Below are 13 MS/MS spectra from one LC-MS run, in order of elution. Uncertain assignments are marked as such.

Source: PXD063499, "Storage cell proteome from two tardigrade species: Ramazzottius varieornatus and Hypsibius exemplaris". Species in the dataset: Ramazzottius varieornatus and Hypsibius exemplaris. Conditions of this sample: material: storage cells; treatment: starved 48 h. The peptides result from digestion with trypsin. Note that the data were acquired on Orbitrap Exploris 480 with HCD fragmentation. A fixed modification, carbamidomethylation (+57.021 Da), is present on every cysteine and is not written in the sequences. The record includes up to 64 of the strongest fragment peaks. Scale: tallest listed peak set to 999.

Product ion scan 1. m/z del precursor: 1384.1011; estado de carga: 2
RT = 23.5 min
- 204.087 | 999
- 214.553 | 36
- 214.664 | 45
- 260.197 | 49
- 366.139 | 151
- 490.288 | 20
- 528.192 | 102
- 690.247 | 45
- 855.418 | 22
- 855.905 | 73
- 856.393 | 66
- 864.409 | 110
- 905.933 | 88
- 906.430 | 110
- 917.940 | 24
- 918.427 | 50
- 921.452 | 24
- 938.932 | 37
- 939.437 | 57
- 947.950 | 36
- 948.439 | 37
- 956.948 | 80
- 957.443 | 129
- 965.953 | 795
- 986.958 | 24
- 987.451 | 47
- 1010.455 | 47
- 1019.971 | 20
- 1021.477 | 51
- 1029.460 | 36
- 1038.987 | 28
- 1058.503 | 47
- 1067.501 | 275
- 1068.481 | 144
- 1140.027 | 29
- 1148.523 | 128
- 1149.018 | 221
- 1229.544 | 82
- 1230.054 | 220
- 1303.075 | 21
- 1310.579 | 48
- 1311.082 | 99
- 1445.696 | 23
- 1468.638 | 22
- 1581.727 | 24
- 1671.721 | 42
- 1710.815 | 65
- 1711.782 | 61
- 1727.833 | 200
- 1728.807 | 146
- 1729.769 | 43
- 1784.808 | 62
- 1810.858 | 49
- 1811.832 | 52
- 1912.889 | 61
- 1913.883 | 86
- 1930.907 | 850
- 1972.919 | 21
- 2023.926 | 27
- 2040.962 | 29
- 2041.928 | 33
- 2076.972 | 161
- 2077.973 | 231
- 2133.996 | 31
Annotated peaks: {"204.087": "HexNAc", "260.197": "y2+", "366.139": "HexHexNAc", "490.288": "y4+", "528.192": "Hex2HexNAc", "864.409": "Y0++", "965.953": "Y1++", "1010.455": "b9+", "1038.987": "Y1+Fuc++", "1067.501": "y9-NH3+", "1148.523": "Y3++", "1149.018": "Y3++ M+1", "1229.544": "Y4++", "1230.054": "Y4++ M+1", "1310.579": "Y5++", "1311.082": "Y5++ M+1", "1468.638": "b13+", "1581.727": "b14+", "1727.833": "Y0+", "1930.907": "Y1+", "2076.972": "Y1+Fuc+", "2077.973": "Y1+Fuc+ M+1", "2133.996": "Y2+"}
Peptide: LNEEGTTQHN[Glycan:HexNAc2Hex3Fuc1]NTEIK via the M+1 peak
ID confidence: fairly high

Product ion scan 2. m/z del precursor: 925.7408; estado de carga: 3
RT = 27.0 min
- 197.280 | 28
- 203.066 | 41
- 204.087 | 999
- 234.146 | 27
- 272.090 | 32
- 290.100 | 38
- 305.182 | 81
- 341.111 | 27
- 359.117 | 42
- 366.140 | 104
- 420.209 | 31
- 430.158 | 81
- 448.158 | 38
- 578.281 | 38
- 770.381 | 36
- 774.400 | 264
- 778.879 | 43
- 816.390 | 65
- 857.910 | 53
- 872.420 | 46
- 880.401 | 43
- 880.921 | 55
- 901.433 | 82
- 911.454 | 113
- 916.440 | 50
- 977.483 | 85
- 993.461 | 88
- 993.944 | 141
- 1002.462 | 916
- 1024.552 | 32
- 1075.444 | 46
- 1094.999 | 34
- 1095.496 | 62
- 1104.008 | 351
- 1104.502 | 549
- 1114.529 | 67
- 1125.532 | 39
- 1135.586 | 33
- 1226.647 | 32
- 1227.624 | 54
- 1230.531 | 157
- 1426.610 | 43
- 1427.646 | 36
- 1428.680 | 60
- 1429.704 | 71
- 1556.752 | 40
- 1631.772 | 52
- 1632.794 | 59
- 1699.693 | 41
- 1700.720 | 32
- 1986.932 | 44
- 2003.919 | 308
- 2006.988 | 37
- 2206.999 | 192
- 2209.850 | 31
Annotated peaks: {"203.066": "b2+", "204.087": "HexNAc", "234.146": "y2+", "272.090": "b3-H2O+", "290.100": "b3+", "305.182": "y3+", "359.117": "b4-H2O+", "366.140": "HexHexNAc", "420.209": "y4+", "430.158": "b5-H2O+", "578.281": "y6+", "770.381": "y15-NH3++", "774.400": "y8+", "778.879": "y15++", "857.910": "y17++", "901.433": "y18++", "911.454": "y9+", "1002.462": "Y0++", "1024.552": "y10+", "1075.444": "b11-H2O+", "1104.008": "Y1++", "1104.502": "Y1++ M+1", "1226.647": "y12+", "1230.531": "b12+", "1428.680": "y14+", "1556.752": "y15+", "2003.919": "Y0+", "2206.999": "Y1+"}
Peptide: SDSSAQSDTTIHPVSADASK with O-linked sugar of composition HexNAc3Hex1 (+771.291 Da); the site is not settled
ID confidence: fairly high

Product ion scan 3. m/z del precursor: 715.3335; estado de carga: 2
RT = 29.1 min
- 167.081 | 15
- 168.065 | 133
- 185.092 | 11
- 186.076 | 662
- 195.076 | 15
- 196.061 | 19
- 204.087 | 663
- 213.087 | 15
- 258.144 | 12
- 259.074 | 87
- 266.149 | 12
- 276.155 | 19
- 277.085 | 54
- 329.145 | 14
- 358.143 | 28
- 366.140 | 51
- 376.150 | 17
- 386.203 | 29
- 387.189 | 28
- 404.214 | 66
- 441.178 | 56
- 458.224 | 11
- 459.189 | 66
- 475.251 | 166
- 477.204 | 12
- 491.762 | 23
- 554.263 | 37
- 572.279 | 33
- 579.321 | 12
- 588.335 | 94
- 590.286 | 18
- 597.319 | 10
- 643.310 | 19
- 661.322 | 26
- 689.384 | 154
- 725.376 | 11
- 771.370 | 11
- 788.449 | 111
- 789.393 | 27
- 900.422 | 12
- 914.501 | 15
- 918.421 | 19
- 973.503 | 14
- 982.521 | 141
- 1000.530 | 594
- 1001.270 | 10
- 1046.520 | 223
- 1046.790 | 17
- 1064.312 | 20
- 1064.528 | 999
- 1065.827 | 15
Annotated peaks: {"168.065": "HexNAc-2H2O", "186.076": "HexNAc-H2O", "204.087": "HexNAc", "213.087": "b2-CH4SO+", "258.144": "y2-H2O+", "259.074": "b2-H2O+", "276.155": "y2+", "277.085": "b2+", "329.145": "internal-AQE", "358.143": "b3-H2O+", "366.140": "HexHexNAc", "376.150": "b3+", "386.203": "y3-H2O+", "387.189": "y3-NH3+", "404.214": "y3+", "458.224": "y4-NH3+", "459.189": "b4-H2O+", "475.251": "y4+", "477.204": "b4+", "572.279": "b5-H2O+", "588.335": "y5+", "590.286": "b5+", "643.310": "b6-H2O+", "661.322": "b6+", "689.384": "y6+", "771.370": "b7-H2O+", "788.449": "y7+", "900.422": "b8-H2O+", "918.421": "b8+", "1064.528": "Y0+"}
Peptide: EM[Oxidation]VT[Glycan:O-HexNAc1Hex1]LAQEK
ID confidence: fairly high

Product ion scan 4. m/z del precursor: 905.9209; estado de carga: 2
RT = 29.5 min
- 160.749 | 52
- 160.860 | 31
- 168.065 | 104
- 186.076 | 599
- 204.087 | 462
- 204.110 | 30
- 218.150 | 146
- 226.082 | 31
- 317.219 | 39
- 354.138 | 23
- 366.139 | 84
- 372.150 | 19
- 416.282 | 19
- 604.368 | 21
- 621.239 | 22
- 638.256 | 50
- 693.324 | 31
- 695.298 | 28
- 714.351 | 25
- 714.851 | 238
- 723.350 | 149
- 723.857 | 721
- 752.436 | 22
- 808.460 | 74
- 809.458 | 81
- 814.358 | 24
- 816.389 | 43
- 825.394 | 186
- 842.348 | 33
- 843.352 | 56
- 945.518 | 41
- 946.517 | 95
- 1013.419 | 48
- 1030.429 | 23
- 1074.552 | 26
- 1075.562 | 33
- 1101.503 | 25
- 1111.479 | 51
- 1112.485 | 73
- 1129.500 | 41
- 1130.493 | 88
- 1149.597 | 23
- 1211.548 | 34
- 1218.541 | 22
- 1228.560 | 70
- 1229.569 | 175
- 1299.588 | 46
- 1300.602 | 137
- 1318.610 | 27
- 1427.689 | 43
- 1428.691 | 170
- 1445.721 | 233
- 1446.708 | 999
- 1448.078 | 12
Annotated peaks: {"168.065": "HexNAc-2H2O", "186.076": "HexNAc-H2O", "204.087": "HexNAc", "218.150": "y2+", "226.082": "b2-H2O+", "317.219": "y3+", "354.138": "b3-H2O+", "366.139": "HexHexNAc", "372.150": "b3+", "416.282": "y4+", "604.368": "y6+", "621.239": "b5-NH3+", "638.256": "b5+", "723.350": "Y0++", "808.460": "y8+", "842.348": "b7+", "945.518": "y9+", "1030.429": "b9+", "1074.552": "y10+", "1075.562": "y10+ M+1", "1101.503": "a10+", "1111.479": "b10-H2O+", "1112.485": "b10-NH3+", "1129.500": "b10+", "1211.548": "b11-NH3+", "1228.560": "b11+", "1299.588": "b12+", "1445.721": "Y0+"}
Peptide: ENQEHGFSTVVAK with O-linked sugar of composition HexNAc1Hex1 (+365.132 Da); the site is not settled
ID confidence: fairly high

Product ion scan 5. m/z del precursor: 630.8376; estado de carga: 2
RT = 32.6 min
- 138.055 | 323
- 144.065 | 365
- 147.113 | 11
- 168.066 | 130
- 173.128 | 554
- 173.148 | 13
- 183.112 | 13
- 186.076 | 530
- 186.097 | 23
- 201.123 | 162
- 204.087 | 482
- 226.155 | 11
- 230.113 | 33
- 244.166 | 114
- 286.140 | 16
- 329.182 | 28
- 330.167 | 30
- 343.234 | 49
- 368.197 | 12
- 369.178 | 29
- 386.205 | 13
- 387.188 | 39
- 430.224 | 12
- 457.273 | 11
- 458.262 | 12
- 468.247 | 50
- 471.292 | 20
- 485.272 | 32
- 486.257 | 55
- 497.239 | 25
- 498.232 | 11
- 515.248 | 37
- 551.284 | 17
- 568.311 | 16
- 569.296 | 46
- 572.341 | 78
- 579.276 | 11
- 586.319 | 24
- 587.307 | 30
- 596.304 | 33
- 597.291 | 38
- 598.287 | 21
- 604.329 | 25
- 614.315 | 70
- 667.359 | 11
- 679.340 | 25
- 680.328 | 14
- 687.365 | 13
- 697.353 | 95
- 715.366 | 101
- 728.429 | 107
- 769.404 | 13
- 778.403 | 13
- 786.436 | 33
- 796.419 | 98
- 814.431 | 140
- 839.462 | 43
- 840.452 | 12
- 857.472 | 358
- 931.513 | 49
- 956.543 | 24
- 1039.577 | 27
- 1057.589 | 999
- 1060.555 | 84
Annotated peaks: {"138.055": "HexNAc fragment", "144.065": "HexNAc fragment", "147.113": "y1+", "168.066": "HexNAc-2H2O", "173.128": "a2+", "183.112": "b2-H2O+", "186.076": "HexNAc-H2O", "201.123": "b2+", "204.087": "HexNAc", "226.155": "y2-H2O+", "230.113": "internal-TQ", "244.166": "y2+", "286.140": "internal-VEG", "329.182": "internal-VTQ", "330.167": "b3+", "343.234": "y3+", "369.178": "b4-H2O+", "386.205": "internal-GVTQ", "387.188": "b4+", "458.262": "a5+", "468.247": "b5-H2O+", "471.292": "y4+", "486.257": "b5+", "569.296": "b6-H2O+", "572.341": "y5+", "587.307": "b6+", "687.365": "a7+", "697.353": "b7-H2O+", "715.366": "b7+", "728.429": "y7+", "786.436": "a8+", "796.419": "b8-H2O+", "814.431": "b8+", "839.462": "y8-H2O+", "840.452": "y8-NH3+", "857.472": "y8+", "956.543": "y9+", "1057.589": "Y0+"}
Peptide: TVEGVTQVPK, carrying O-linked sugar of composition HexNAc1 (+203.079 Da) at an undetermined site
ID confidence: fairly high

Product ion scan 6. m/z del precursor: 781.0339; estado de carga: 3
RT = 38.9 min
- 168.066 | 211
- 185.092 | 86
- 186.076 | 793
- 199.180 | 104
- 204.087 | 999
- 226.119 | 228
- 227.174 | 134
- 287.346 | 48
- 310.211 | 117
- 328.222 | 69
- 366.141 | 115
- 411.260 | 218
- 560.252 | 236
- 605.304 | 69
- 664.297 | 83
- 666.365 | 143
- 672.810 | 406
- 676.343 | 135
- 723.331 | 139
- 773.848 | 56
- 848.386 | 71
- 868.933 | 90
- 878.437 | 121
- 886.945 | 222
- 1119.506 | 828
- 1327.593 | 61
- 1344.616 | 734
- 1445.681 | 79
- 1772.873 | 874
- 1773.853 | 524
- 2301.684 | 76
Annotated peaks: {"168.066": "HexNAc-2H2O", "185.092": "internal-PS", "186.076": "HexNAc-H2O", "199.180": "a2+", "204.087": "HexNAc", "226.119": "internal-PQ", "227.174": "b2+", "310.211": "b3-H2O+", "328.222": "b3+", "366.141": "HexHexNAc", "411.260": "b4-H2O+", "560.252": "y12++", "605.304": "y6+", "664.297": "y14-NH3++", "672.810": "y14++", "676.343": "y7+", "723.331": "y15++", "773.848": "y16++", "848.386": "y9+", "886.945": "Y0++", "1119.506": "y12+", "1327.593": "y14-NH3+", "1344.616": "y14+", "1445.681": "y15+", "1772.873": "Y0+"}
Peptide: ILTTPQPSSGDASANTGR + O-linked sugar of composition HexNAc2Hex1 (+568.212 Da) (site open)
ID confidence: fairly high

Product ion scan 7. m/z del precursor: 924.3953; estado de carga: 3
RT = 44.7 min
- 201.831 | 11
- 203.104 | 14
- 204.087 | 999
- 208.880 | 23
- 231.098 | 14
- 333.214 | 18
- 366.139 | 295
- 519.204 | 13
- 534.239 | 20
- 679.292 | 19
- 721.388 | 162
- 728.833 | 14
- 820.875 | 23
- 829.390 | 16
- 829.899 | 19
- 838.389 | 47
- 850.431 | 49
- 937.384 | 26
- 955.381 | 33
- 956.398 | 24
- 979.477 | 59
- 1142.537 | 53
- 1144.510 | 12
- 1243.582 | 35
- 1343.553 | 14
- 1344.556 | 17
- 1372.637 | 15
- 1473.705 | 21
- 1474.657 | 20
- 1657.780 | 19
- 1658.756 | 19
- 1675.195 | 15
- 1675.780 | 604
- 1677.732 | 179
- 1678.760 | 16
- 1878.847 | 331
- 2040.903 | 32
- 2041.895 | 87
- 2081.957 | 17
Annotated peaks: {"203.104": "b2+", "204.087": "HexNAc", "231.098": "internal-TE", "333.214": "y3+", "366.139": "HexHexNAc", "534.239": "b5+", "679.292": "b6-H2O+", "721.388": "y6+", "728.833": "y12-NH3++", "838.389": "Y0++", "850.431": "y7+", "937.384": "b8-H2O+", "955.381": "b8+", "979.477": "y8+", "1142.537": "y9+", "1243.582": "y10+", "1343.553": "b11+", "1344.556": "b11+ M+1", "1372.637": "y11+", "1675.780": "Y0+", "1878.847": "Y1+"}
Peptide: TTTETYEEPQYSVK, carrying O-linked sugar of composition HexNAc3Hex3 (+1095.397 Da) at an undetermined site
ID confidence: fairly high

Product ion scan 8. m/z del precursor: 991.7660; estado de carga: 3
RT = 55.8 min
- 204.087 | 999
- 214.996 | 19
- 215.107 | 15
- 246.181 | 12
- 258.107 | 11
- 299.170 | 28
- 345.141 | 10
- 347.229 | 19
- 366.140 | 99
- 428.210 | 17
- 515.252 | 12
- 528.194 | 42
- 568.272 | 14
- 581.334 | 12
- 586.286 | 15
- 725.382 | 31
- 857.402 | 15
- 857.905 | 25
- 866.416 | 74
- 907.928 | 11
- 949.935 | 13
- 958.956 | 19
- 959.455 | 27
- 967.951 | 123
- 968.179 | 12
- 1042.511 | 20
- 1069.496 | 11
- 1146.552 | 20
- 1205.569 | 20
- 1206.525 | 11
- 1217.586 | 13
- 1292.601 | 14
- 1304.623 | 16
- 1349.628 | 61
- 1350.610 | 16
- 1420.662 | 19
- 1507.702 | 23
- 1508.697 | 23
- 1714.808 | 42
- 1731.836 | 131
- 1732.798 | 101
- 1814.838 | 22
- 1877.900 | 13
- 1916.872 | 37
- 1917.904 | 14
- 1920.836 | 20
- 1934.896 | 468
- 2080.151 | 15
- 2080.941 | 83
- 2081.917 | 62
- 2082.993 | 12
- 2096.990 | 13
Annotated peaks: {"204.087": "HexNAc", "246.181": "y2+", "299.170": "b3+", "345.141": "internal-QES", "347.229": "y3+", "366.140": "HexHexNAc", "428.210": "b4+", "515.252": "b5+", "528.194": "Hex2HexNAc", "568.272": "b6-H2O+", "581.334": "y5+", "586.286": "b6+", "725.382": "y7+", "866.416": "Y0++", "967.951": "Y1++", "1069.496": "Y2++", "1146.552": "y11+", "1217.586": "y12+", "1304.623": "y13+", "1731.836": "Y0+", "1934.896": "Y1+", "2080.941": "Y1+Fuc+"}
Peptide: LGQESAGSYN[Glycan:HexNAc3Hex3Fuc1]GSSFTVK
ID confidence: fairly high

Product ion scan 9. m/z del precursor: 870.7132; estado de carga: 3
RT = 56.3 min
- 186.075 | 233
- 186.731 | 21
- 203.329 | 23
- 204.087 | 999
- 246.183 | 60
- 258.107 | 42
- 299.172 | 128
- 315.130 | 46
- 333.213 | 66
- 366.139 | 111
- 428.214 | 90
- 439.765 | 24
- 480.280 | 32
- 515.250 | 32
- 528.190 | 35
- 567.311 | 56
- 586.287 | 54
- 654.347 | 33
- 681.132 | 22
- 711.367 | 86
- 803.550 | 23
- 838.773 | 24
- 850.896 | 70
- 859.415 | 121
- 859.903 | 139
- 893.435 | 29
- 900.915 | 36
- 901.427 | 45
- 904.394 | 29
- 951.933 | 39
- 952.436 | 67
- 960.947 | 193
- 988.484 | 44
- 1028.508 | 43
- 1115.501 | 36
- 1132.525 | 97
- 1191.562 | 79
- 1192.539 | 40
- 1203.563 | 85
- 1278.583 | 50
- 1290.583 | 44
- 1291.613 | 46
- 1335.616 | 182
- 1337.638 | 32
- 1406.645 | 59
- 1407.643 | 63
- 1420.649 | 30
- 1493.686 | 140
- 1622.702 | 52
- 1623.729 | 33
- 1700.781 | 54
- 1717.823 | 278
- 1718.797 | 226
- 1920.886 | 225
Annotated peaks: {"186.075": "HexNAc-H2O", "204.087": "HexNAc", "246.183": "y2+", "258.107": "internal-QE", "299.172": "b3+", "315.130": "internal-GQE", "333.213": "y3+", "366.139": "HexHexNAc", "428.214": "b4+", "480.280": "y4+", "515.250": "b5+", "528.190": "Hex2HexNAc", "567.311": "y5+", "586.287": "b6+", "654.347": "y6+", "711.367": "y7+", "859.415": "Y0++", "960.947": "Y1++", "988.484": "y9+", "1115.501": "y11-NH3+", "1132.525": "y11+", "1203.563": "y12+", "1290.583": "y13+", "1717.823": "Y0+", "1920.886": "Y1+"}
Peptide: LGQESAGSYN[Glycan:HexNAc2Hex3]GSSFSVK
ID confidence: fairly high

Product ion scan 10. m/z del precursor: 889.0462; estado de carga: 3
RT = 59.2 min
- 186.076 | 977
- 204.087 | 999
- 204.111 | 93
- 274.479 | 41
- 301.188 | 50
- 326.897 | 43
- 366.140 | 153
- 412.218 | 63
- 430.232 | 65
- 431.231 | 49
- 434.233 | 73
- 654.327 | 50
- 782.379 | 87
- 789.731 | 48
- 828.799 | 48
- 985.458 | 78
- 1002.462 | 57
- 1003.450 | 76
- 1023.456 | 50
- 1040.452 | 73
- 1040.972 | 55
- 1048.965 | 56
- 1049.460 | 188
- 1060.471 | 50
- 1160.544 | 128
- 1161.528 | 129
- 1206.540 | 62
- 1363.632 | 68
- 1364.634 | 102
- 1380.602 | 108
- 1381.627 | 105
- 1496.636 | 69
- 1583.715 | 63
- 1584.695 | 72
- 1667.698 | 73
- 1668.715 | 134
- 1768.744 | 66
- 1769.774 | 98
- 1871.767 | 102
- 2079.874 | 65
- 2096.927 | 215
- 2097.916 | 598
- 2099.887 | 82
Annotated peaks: -
Peptide: none found

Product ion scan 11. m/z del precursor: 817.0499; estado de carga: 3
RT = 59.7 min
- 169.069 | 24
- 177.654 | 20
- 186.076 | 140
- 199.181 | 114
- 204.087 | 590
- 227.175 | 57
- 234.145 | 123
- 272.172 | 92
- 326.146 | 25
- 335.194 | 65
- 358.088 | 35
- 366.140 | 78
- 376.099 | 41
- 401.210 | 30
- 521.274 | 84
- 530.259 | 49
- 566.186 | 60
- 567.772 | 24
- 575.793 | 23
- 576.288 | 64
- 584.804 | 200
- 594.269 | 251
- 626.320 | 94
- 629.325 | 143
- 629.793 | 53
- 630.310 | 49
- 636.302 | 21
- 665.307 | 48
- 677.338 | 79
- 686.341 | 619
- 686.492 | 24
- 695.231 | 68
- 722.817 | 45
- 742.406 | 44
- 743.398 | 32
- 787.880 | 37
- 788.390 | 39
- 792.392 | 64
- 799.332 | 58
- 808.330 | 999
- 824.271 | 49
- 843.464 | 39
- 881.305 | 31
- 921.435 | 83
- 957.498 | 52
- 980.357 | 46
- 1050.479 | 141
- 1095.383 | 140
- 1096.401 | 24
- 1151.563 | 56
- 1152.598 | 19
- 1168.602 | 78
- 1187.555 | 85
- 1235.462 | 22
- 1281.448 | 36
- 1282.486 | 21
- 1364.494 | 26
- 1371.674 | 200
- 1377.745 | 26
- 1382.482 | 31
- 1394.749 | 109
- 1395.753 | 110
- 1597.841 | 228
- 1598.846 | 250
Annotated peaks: {"186.076": "HexNAc-H2O", "199.181": "a2+", "204.087": "HexNAc", "227.175": "b2+", "272.172": "y2+", "326.146": "internal-PNN", "366.140": "HexHexNAc", "401.210": "y3+", "530.259": "y4+", "575.793": "y10-H2O++", "576.288": "y10-NH3++", "584.804": "y10++", "629.325": "y5+", "742.406": "y6+", "843.464": "y7+", "957.498": "y8+", "1151.563": "y10-NH3+", "1168.602": "y10+", "1394.749": "Y0+", "1395.753": "Y0+ M+1", "1597.841": "Y1+", "1598.846": "Y1+ M+1"}
Peptide: LLPN[Glycan:HexNAc2Hex4]NTIVEEPR
ID confidence: fairly high

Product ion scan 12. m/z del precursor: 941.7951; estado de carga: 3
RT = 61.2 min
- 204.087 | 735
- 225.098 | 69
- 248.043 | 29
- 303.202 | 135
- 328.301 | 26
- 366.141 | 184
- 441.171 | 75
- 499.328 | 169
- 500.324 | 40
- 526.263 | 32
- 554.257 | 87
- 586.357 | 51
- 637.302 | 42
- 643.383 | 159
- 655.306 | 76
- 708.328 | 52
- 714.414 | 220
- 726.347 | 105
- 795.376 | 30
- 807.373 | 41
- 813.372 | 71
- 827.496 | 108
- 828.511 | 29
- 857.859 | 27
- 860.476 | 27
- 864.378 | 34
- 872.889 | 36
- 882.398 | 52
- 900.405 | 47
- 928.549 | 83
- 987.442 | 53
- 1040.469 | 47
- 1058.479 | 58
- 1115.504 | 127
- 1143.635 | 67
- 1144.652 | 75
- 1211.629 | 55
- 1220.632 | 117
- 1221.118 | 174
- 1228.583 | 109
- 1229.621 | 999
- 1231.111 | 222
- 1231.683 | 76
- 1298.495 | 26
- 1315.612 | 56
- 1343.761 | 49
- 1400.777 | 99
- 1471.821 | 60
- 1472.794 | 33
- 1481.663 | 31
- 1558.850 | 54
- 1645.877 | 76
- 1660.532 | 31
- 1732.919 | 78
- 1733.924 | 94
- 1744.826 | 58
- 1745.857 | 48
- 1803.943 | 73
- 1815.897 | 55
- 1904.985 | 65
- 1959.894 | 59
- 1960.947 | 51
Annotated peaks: {"204.087": "HexNAc", "225.098": "b2+", "303.202": "y3+", "366.141": "HexHexNAc", "441.171": "b4+", "499.328": "y5+", "526.263": "a5+", "554.257": "b5+", "586.357": "y6+", "637.302": "b6-H2O+", "643.383": "y7+", "655.306": "b6+", "708.328": "b7-H2O+", "714.414": "y8+", "726.347": "b7+", "795.376": "b8-H2O+", "807.373": "b17-H2O++", "813.372": "b8+", "827.496": "y9+", "882.398": "b9-H2O+", "900.405": "b9+", "928.549": "y10+", "987.442": "b10+", "1040.469": "b11-H2O+", "1058.479": "b11+", "1115.504": "b12+", "1143.635": "y12+", "1228.583": "b13+", "1229.621": "Y0++", "1315.612": "b14+", "1343.761": "y14+", "1400.777": "y15+", "1471.821": "y16+", "1558.850": "y17+", "1645.877": "y18+", "1732.919": "y19+", "1733.924": "y19+ M+1", "1744.826": "b18+", "1803.943": "y20+", "1815.897": "b19+", "1904.985": "y21+", "1959.894": "b21+"}
Peptide: HSTDLTASSSAGLSSQTIAGSPVGVK + O-linked sugar of composition HexNAc1Hex1 (+365.132 Da) (site open)
ID confidence: fairly high

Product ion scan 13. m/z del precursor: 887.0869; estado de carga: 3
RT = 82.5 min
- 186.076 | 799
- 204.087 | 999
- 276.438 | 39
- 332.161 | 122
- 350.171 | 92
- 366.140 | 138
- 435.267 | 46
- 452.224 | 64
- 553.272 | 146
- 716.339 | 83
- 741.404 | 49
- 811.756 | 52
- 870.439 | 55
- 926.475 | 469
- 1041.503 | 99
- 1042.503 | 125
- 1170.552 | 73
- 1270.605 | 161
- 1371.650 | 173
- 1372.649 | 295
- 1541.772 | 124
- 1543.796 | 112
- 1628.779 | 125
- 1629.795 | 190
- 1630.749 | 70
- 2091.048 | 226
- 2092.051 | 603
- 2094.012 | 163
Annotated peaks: {"186.076": "HexNAc-H2O", "204.087": "HexNAc", "332.161": "b3-H2O+", "350.171": "b3+", "366.140": "HexHexNAc", "452.224": "y3+", "553.272": "y4+", "716.339": "y5+", "926.475": "y7+", "1041.503": "y8+", "1042.503": "y8+ M+1", "1270.605": "y10+", "1371.650": "y11+", "1541.772": "y13+", "1628.779": "y14+", "1629.795": "y14+ M+1", "2091.048": "Y0+"}
Peptide: VSYLSGLTTQDPLYTYNR and O-linked sugar of composition HexNAc2Hex1 (+568.212 Da), position not fixed by the fragments
ID confidence: fairly high